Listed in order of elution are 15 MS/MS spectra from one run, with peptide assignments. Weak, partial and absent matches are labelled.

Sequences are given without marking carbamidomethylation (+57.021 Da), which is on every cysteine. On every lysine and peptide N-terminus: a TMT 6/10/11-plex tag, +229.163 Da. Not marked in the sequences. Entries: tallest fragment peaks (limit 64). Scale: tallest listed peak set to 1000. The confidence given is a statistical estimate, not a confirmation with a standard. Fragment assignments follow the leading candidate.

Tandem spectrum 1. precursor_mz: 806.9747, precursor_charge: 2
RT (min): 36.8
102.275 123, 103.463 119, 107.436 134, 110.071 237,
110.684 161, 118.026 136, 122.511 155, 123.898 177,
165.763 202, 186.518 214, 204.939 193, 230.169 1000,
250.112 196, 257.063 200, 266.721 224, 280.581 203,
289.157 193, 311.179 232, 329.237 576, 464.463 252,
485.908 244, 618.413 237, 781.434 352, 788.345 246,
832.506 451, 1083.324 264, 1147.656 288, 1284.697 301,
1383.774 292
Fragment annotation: 832.506: y6, 1147.656: y9, 1284.697: y10, 329.237: b1, 781.434: b5, 110.071: immonium H, 230.169: tag ion
Candidates:
  VHSEVASLANK | 0.90
Elemental formula: C65[13C]8H123N17[15N]2O21; Calculated monoisotopic mass: 1611.9350 Da

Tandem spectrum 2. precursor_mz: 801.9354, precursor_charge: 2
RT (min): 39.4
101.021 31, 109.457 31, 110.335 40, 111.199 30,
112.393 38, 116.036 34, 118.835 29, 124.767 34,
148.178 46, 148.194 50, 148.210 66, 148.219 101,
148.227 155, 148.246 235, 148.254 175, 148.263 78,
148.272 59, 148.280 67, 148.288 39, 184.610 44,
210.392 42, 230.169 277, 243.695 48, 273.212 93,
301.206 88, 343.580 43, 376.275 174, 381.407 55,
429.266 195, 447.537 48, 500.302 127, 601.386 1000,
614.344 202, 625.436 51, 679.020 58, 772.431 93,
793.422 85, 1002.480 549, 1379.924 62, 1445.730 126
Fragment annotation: 376.275: y1, 601.386: y3, 1002.480: b6, 793.422: precursor-NH3 2+, 230.169: tag ion
Candidates:
  RGEEWDPQK | 0.65

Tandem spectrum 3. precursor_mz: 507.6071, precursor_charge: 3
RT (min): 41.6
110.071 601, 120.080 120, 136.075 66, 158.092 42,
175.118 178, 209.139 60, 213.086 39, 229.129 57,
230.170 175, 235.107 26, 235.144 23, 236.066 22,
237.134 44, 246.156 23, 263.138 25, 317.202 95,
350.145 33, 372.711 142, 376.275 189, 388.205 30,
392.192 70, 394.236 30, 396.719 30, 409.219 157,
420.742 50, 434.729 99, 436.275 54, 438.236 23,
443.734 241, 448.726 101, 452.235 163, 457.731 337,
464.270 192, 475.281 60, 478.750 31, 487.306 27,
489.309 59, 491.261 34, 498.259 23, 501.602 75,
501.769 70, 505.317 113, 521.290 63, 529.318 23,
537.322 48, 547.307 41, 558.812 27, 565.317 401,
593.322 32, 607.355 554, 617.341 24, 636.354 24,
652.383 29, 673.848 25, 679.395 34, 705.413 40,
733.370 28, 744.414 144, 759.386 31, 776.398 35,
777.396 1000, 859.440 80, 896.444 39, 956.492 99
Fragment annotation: 175.118: y1, 246.156: y2, 409.219: y3, 607.355: y5, 744.414: y6, 372.711: y6 2+, 859.440: y7, 956.492: y8, 478.750: y8 2+, 317.202: b1, 464.270: b2, 565.317: b3, 777.396: b5, 457.731: b6 2+, 673.848: b10 2+, 158.092: y1-NH3, 229.129: y2-NH3, 392.192: y3-NH3, 491.261: y4-NH3, 547.307: b3-H2O, 759.386: b5-H2O, 896.444: b6-H2O, 448.726: b6-H2O 2+, 498.259: b7-H2O 2+, 436.275: a2, 537.322: a3, 501.602: precursor-H2O 3+, 209.139: int. HV-CO, 213.086: int. PD, 235.107: int. YA, 235.144: int. VY-CO, 237.134: int. HV, 263.138: int. VY, 350.145: int. PDH, 110.071: immonium H, 120.080: immonium F, 136.075: immonium Y, 230.170: tag ion
Candidates:
  SFTPDHVVYAR | 0.99
Elemental formula: C67[13C]4H106N17[15N]O19; Calculated monoisotopic mass: 1519.7986 Da

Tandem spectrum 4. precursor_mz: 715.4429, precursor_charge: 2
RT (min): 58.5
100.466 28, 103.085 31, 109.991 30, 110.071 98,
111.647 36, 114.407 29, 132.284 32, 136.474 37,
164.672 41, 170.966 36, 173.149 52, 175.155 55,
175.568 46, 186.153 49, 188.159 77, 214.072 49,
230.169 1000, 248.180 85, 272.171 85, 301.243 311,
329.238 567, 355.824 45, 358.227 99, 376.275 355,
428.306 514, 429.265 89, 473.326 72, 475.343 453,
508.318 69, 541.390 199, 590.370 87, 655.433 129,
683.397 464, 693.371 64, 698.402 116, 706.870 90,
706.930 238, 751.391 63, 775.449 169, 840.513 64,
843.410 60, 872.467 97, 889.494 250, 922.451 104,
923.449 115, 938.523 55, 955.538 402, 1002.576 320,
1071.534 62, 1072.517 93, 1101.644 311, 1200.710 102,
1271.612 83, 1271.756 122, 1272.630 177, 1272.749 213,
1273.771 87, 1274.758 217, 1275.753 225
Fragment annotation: 376.275: y1, 475.343: y2, 590.370: y3, 775.449: y5, 889.494: y6, 1002.576: y7, 1101.644: y8, 329.238: b1, 428.306: b2, 541.390: b3, 655.433: b4, 840.513: b6, 955.538: b7, 872.467: y6-NH3, 301.243: a1, 706.930: precursor-NH3 2+, 230.169: tag ion
Candidates:
  VVINGQDVK | 0.99
Elemental formula: C58[13C]8H114N14[15N]2O18; Calculated monoisotopic mass: 1428.8706 Da

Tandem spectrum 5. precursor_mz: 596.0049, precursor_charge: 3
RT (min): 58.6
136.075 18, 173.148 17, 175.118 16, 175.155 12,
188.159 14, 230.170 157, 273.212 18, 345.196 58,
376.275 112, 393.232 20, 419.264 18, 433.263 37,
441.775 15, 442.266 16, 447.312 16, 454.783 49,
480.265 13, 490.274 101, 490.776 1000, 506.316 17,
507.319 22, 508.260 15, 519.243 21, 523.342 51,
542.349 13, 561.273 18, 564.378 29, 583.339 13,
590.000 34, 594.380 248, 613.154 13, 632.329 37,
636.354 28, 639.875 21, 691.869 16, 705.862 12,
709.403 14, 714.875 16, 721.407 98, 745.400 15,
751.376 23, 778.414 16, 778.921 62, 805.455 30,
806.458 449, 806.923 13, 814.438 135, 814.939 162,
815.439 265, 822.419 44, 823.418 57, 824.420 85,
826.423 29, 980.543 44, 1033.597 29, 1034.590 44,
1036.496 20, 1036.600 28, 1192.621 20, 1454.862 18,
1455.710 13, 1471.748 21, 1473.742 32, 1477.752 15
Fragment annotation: 376.275: y1, 523.342: y2, 594.380: y3, 709.403: y4, 806.458: y5, 639.875: y7 2+, 721.407: y8 2+, 345.196: b1, 508.260: b2, 433.263: b3 2+, 980.543: b4, 490.776: b4 2+, 1192.621: b6, 632.329: b7 2+, 705.862: b8 2+, 506.316: y2-NH3, 480.265: a2, 590.000: precursor-H2O 3+, 636.354: int. YKD, 136.075: immonium Y, 230.170: tag ion
Candidates:
  DYKDPDAFK | 0.99
Elemental formula: C74[13C]12H131N14[15N]3O23; Calculated monoisotopic mass: 1784.9917 Da

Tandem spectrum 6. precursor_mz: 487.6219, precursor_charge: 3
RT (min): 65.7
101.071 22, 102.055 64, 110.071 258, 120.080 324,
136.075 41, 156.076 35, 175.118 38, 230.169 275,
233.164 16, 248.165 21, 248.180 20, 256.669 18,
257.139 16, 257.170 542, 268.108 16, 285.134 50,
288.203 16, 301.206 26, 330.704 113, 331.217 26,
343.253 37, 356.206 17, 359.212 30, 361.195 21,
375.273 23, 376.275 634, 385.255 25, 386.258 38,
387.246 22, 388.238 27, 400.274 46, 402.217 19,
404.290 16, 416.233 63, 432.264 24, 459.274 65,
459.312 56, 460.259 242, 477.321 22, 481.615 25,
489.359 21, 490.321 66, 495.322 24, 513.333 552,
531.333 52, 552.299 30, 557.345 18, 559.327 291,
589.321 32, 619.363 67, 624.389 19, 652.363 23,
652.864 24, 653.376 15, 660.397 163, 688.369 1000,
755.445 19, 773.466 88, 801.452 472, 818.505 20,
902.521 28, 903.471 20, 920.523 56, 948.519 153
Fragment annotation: 376.275: y1, 513.333: y2, 257.170: y2 2+, 660.397: y3, 330.704: y3 2+, 387.246: y4 2+, 902.521: y5, 331.217: b1, 460.259: b2, 559.327: b3, 688.369: b4, 801.452: b5, 948.519: b6, 495.322: y2-H2O, 432.264: a2, 531.333: a3, 920.523: a6, 481.615: precursor-H2O 3+, 257.139: int. FH-CO, 285.134: int. FH, 102.055: immonium E, 110.071: immonium H, 120.080: immonium F, 230.169: tag ion
Candidates:
  TEVELFHK | 0.99
Elemental formula: C62[13C]8H111N13[15N]2O18; Calculated monoisotopic mass: 1459.8441 Da

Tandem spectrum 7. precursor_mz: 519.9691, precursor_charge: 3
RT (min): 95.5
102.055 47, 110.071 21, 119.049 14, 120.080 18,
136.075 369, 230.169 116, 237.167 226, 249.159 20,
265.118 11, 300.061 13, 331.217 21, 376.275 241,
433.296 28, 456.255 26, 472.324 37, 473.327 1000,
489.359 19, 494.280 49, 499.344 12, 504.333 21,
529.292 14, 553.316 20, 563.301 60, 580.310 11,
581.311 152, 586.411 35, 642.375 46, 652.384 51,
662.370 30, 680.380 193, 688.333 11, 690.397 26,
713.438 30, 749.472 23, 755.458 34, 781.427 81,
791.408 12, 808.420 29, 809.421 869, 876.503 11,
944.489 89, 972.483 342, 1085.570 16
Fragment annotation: 376.275: y1, 473.327: y2, 237.167: y2 2+, 586.411: y3, 749.472: y4, 331.217: b1, 494.280: b2, 581.311: b3, 680.380: b4, 809.421: b5, 972.483: b6, 1085.570: b7, 563.301: b3-H2O, 662.370: b4-H2O, 791.408: b5-H2O, 553.316: a3, 652.384: a4, 781.427: a5, 944.489: a6, 102.055: immonium E, 136.075: immonium Y, 230.169: tag ion
Candidates:
  TYSVEYLPK | 0.99
Elemental formula: C68[13C]8H118N12[15N]2O20; Calculated monoisotopic mass: 1556.8856 Da
Further peaks fit a co-eluting peptide: VAVVDYVEPSPR (3+), giving 456.255: y4, 499.344: b3, 713.438: b5, 876.503: b6

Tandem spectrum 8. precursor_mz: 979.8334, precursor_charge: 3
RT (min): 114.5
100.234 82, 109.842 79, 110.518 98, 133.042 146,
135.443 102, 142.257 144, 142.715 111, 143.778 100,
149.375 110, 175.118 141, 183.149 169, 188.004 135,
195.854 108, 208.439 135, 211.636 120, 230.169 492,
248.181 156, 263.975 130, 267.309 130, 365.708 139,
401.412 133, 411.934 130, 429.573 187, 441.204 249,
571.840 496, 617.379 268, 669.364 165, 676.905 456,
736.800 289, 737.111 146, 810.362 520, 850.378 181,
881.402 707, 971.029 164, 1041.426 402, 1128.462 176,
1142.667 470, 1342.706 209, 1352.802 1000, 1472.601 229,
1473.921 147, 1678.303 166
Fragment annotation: 175.118: y1, 1142.667: y8, 571.840: y8 2+, 1352.802: y10, 676.905: y10 2+, 810.362: b5, 881.402: b6, 1041.426: b7, 1128.462: b8, 1472.601: b11, 133.042: immonium C(cam), 230.169: tag ion
Candidates:
  GTFCDACSTNELPLPSSIKPER | 0.90
Elemental formula: C120[13C]8H207N31[15N]2O41S2; Calculated monoisotopic mass: 2936.4778 Da

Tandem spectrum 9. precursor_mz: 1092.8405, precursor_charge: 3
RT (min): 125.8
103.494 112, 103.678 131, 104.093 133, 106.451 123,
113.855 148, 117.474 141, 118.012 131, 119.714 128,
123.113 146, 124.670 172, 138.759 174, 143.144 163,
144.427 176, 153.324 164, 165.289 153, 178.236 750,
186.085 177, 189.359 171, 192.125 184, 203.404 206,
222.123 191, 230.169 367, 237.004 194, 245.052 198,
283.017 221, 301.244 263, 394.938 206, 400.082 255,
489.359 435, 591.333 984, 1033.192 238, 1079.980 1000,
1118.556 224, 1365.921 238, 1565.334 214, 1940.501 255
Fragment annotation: 489.359: y2, 1079.980: y16 2+, 591.333: b3, 1118.556: b8, 301.244: a1, 230.169: tag ion
Candidates:
  VFDPDSLDPDRCESCYGAETEDIK | 0.60

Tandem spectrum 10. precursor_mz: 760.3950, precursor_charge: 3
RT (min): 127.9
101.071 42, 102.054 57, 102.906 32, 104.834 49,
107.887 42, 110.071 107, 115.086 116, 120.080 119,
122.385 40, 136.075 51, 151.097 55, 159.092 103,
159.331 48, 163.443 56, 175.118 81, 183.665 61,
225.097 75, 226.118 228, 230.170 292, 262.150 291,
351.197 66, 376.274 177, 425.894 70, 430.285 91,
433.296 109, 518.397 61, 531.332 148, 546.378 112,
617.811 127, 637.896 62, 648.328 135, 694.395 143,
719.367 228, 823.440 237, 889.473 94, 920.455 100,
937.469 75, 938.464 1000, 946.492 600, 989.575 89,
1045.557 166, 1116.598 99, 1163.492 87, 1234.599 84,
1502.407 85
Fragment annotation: 175.118: y1, 262.150: y2, 648.328: y6, 719.367: y7, 889.473: y9, 946.492: y10, 1045.557: y11, 1116.598: y12, 430.285: b2, 531.332: b3, 694.395: b4, 823.440: b5, 938.464: b6, 920.455: b6-H2O, 226.118: int. PQ, 101.071: immonium Q, 102.054: immonium E, 136.075: immonium Y, 230.170: tag ion
Candidates:
  TVTYEDPQAVGGLASALDSR | 0.99
Elemental formula: C95[13C]4H160N25[15N]O35; Calculated monoisotopic mass: 2278.1644 Da

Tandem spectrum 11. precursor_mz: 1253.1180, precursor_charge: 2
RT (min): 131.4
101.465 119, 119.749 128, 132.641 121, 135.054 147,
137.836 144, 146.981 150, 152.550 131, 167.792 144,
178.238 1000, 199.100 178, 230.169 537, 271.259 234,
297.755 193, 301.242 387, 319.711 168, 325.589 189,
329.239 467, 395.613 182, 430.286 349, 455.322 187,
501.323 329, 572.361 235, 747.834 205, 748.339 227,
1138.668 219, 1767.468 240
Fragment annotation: 329.239: b1, 430.286: b2, 501.323: b3, 572.361: b4, 301.242: a1, 230.169: tag ion
Candidates:
  VTAACTYEGDNTVLYLQMAR | 0.60

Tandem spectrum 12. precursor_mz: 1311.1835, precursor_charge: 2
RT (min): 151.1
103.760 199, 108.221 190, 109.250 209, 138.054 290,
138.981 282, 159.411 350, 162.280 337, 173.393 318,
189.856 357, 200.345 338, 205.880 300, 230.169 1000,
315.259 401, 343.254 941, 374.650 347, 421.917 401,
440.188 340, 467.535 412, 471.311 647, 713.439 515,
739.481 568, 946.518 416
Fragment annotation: 739.481: y7, 343.254: b1, 471.311: b2, 713.439: b4, 315.259: a1, 230.169: tag ion
Candidates:
  LQLEYCNLTAASCEPLAAVLR | 0.60

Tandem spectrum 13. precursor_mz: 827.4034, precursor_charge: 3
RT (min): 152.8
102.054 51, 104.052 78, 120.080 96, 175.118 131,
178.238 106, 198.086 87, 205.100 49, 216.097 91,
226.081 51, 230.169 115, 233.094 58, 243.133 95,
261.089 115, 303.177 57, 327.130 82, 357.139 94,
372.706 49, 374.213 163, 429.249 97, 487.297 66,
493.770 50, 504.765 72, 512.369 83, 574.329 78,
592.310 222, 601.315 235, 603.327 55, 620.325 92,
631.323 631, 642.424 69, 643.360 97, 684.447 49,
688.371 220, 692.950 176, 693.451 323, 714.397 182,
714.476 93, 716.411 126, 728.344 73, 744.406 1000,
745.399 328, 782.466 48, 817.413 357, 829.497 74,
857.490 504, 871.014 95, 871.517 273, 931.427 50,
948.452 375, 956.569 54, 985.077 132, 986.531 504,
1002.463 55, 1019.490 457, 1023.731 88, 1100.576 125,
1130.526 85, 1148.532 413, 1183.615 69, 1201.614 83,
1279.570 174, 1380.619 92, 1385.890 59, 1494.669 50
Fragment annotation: 175.118: y1, 303.177: y2, 374.213: y3, 487.297: y4, 574.329: y5, 688.371: y6, 817.413: y7, 948.452: y8, 1019.490: y9, 1148.532: y10, 1279.570: y11, 1380.619: y12, 1494.669: y13, 631.323: b5, 744.406: b6, 857.490: b7, 986.531: b8, 1100.576: b9, 1201.614: b10, 931.427: y8-NH3, 1002.463: y9-NH3, 1130.526: y10-H2O, 1183.615: b10-H2O, 603.327: a5, 716.411: a6, 829.497: a7, 198.086: int. NT-H2O, 205.100: int. TM-CO, 216.097: int. NT, 233.094: int. TM, 243.133: int. EL, 261.089: int. ME, 102.054: immonium E, 104.052: immonium M, 230.169: tag ion
Candidates:
  AGSGELLENTMEAMENSLAQR | 0.99
Elemental formula: C98[13C]4H171N28[15N]O38S2; Calculated monoisotopic mass: 2479.1886 Da

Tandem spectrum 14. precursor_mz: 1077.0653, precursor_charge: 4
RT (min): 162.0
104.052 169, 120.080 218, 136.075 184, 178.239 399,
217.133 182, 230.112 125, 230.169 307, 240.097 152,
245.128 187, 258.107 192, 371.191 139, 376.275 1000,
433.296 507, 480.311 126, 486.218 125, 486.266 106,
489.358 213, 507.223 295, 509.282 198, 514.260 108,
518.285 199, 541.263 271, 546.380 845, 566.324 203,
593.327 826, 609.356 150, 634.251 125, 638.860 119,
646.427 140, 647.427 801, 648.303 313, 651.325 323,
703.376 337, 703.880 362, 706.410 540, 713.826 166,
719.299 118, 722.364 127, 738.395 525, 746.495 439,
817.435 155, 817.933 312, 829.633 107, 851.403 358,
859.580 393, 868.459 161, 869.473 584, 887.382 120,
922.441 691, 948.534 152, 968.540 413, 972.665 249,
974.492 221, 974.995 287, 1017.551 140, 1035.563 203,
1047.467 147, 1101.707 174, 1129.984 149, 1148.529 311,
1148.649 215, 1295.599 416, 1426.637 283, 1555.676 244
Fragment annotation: 376.275: y1, 433.296: y2, 593.327: y3, 706.410: y4, 869.473: y5, 968.540: y6, 480.311: b2, 609.356: b3, 738.395: b4, 948.534: b6, 1035.563: b7, 518.285: b7 2+, 1148.649: b8, 638.860: b9 2+, 703.376: b10 2+, 817.435: b12 2+, 1017.551: b7-H2O, 509.282: b7-H2O 2+, 974.492: b16-H2O 2+, 974.995: b16-NH3 2+, 371.191: int. LQE, 486.218: int. QELD, 507.223: int. PFFD, 541.263: int. PDTNI, 719.299: int. PFFDPD, 120.080: immonium F, 136.075: immonium Y, 230.169: tag ion, 703.880: b10 2+ iso1
Candidates:
  HLEEPLSLQELDTSSGVLLPFFDPDTNIVYLCGK | 0.90
Elemental formula: C190[13C]8H308N42[15N]2O60S; Calculated monoisotopic mass: 4304.2332 Da

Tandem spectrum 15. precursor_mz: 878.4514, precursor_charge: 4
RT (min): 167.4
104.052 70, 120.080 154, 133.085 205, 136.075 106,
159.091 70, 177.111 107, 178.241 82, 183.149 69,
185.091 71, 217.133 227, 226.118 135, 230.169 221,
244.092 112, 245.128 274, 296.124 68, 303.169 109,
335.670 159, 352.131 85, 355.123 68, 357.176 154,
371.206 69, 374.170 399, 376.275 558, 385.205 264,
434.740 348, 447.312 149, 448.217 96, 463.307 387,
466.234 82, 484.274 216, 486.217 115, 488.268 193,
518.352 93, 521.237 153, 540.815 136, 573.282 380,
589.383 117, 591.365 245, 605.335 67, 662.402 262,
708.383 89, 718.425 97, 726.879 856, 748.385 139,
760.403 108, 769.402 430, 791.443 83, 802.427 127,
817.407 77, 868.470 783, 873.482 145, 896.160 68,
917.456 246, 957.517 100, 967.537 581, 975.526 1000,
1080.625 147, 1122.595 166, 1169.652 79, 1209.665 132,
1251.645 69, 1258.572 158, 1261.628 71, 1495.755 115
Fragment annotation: 376.275: y1, 463.307: y2, 591.365: y3, 662.402: y4, 791.443: y5, 975.526: y7, 488.268: y7 2+, 1122.595: y8, 1251.645: y9, 1495.755: y11, 748.385: y11 2+, 573.282: b3, 769.402: b5, 868.470: b6, 967.537: b7, 1080.625: b8, 1209.665: b9, 957.517: y7-H2O, 185.091: int. PS, 217.133: int. PF-CO, 244.092: int. EN, 245.128: int. PF, 352.131: int. MYG, 357.176: int. LEN, 374.170: int. PFE, 486.217: int. LENE, 521.237: int. PFEF, 104.052: immonium M, 120.080: immonium F, 136.075: immonium Y, 230.169: tag ion
Candidates:
  DNNPVVVLENELMYGVPFEFPSEAQSK | 0.99
Elemental formula: C153[13C]8H246N34[15N]2O49S; Calculated monoisotopic mass: 3509.7794 Da

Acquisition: Biological source: Felis catus. Sample details: material: kidney cortex. Digest: trypsin. The instrument in this experiment was Orbitrap Fusion Lumos.